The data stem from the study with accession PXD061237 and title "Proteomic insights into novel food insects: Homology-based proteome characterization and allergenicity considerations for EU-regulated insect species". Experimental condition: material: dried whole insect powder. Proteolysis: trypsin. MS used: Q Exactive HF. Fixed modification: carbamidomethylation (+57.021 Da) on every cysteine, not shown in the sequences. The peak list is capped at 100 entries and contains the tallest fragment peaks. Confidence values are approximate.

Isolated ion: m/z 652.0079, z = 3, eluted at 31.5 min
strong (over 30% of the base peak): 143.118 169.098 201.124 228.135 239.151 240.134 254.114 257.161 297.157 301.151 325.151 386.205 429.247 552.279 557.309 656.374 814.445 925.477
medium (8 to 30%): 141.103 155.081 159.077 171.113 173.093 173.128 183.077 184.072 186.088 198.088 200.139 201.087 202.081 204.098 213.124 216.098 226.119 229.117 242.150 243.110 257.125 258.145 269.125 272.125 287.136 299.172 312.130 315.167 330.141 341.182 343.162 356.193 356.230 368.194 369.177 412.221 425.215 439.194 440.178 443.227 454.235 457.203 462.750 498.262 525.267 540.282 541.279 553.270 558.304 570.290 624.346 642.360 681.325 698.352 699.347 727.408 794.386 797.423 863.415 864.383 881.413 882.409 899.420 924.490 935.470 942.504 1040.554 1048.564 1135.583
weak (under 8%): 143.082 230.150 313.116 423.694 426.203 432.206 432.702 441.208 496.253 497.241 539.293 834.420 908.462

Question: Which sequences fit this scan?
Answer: {"EAAANLQNSIQSAVQKPAN": "99%"}

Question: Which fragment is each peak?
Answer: int. PA-CO at 141.103 | int. AA at 143.082 | int. AV-CO at 143.118 | int. SA at 159.077 | int. PA at 169.098 | int. AV at 171.113 | a2 at 173.093 | int. SI-CO at 173.128 | b2-H2O at 183.077 | int. NS-H2O at 184.072 | y2-H2O at 186.088 | int. QS-H2O at 198.088 | int. NL-CO at 200.139 | b2 at 201.087 | int. SI at 201.124 | int. NS at 202.081 | y2 at 204.098 | int. QS at 216.098 | int. NL at 228.135 | int. SAV-H2O at 240.134 | int. LQ at 242.150 | int. QN at 243.110 | b3-H2O at 254.114 | int. AAN at 257.125 | int. QK at 257.161 | int. SAV at 258.145 | int. QSA-H2O at 269.125 | b3 at 272.125 | int. QSA at 287.136 | int. ANL at 299.172 | y3 at 301.151 | int. QNS-H2O at 312.130 | a4 at 315.167 | b4-H2O at 325.151 | int. QNS at 330.141 | b4 at 343.162 | int. NLQ at 356.193 | int. VQK at 356.230 | int. QSAV at 386.205 | y4-NH3 at 412.221 | y4 at 429.247 | b5-H2O at 439.194 | b5-NH3 at 440.178 | int. LQNS at 443.227 | b5 at 457.203 | y9-H2O++ at 462.750 | y5-NH3 at 540.282 | b6-H2O at 552.279 | y5 at 557.309 | b6 at 570.290 | y6 at 656.374 | b7-NH3 at 681.325 | b7 at 698.352 | y7 at 727.408 | b8-H2O at 794.386 | y8-NH3 at 797.423 | y8 at 814.445 | b9-H2O at 881.413 | b9 at 899.420 | y9-H2O at 924.490 | y9-NH3 at 925.477 | y9 at 942.504

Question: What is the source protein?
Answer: Apolipophorin-3b (P10762, Locusta migratoria), residues 161 to 179.